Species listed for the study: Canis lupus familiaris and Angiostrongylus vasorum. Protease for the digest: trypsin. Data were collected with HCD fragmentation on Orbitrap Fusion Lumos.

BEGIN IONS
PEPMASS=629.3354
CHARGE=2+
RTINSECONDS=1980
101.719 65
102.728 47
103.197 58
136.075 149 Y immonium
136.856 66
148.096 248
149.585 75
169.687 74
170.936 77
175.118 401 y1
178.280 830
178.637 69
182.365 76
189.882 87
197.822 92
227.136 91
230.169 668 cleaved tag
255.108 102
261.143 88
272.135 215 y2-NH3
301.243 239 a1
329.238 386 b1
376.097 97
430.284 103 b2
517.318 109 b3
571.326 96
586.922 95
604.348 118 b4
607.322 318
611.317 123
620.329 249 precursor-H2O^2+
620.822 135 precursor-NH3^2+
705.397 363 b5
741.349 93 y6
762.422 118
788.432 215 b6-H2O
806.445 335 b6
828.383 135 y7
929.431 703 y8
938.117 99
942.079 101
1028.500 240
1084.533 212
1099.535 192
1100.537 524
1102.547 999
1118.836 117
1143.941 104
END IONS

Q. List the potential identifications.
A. (+229.16)-VTSSTTYNR [99%]